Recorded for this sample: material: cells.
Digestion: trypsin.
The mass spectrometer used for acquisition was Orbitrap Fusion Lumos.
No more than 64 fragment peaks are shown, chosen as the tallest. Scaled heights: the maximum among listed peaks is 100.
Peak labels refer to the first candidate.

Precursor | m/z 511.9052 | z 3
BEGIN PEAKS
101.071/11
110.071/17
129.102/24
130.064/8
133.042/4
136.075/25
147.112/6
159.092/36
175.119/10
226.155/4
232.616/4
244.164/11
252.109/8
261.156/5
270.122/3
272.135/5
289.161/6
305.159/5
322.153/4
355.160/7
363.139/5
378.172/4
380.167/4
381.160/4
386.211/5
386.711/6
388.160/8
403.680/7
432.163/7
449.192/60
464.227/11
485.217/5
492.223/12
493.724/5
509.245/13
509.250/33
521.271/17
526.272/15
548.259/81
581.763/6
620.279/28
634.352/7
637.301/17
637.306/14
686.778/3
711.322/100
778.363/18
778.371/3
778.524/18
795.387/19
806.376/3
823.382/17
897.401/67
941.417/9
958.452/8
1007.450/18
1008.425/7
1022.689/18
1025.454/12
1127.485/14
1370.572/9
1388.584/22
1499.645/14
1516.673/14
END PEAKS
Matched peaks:
175.119,y(1)
289.161,y(2)
449.192,y(3)
548.259,y(4)
711.322,y(5)
897.401,y(6)
1025.454,y(7)
581.763,y(8) 2+
509.245,b(4)
637.306,b(5)
823.382,b(6)
493.724,b(7) 2+
272.135,y(2)-NH3
432.163,y(3)-NH3
1008.425,y(7)-NH3
1388.584,y(10)-NH3
355.160,b(3)-NH3
492.223,b(4)-NH3
620.279,b(5)-NH3
403.680,b(6)-NH3 2+
485.217,b(7)-NH3 2+
795.387,a(6)
252.109,int(NH)
380.167,int(NHQ)
101.071,imm(Q)
110.071,imm(H)
133.042,imm(C(cam))
136.075,imm(Y)
159.092,imm(W)
Likeliest peptide: KENHQWYVC[+57.0215]NR
Certainty: 0.99
Alternatives: n/a
Elemental formula: C66H96N22O19S
Theoretical neutral mass: 1532.6943 Da
Share of listed intensity explained: 63%
Cleavages seen: 8 of 10
Measured neutral mass: 1532.694 Da